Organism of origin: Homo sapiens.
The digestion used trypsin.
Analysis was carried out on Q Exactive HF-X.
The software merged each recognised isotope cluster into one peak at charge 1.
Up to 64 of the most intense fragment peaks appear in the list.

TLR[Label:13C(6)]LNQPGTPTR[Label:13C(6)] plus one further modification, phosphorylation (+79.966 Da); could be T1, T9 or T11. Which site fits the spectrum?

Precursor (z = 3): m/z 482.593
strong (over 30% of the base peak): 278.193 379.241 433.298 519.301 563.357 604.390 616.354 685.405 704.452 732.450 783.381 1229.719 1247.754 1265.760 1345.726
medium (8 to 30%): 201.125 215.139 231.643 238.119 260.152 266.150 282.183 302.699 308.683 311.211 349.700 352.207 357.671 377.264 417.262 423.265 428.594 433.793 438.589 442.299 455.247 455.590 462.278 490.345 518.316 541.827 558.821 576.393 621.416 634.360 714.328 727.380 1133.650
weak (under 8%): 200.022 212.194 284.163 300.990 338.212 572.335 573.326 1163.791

Looking at y2+ at 282.183 and y3+ at 379.241, the match is with T9, not with T11. There is a fit between y6++ at 357.671, b5+ at 604.390 and b6+ at 732.450 and T9, and none between y6++ at 357.671, b5+ at 604.390 and b6+ at 732.450 and T1. So it is T9: TLR[Label:13C(6)]LNQPGT[Phospho]PTR[Label:13C(6)].

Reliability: 0.99
What each peak is:
mz,ion
215.139,b2+
231.643,y4-H3PO4++
260.152,y5-H3PO4++
282.183,y2+
302.699,b5++
308.683,y6-H3PO4++
357.671,y6++
377.264,b3+
379.241,y3+
462.278,y4-H3PO4+
490.345,b4+
518.316,int R[Label:13C(6)]LNQ
519.301,y5-H3PO4+
576.393,a5+
604.390,b5+
616.354,y6-H3PO4+
704.452,a6+
714.328,y6+
732.450,b6+
1133.650,y10-H3PO4+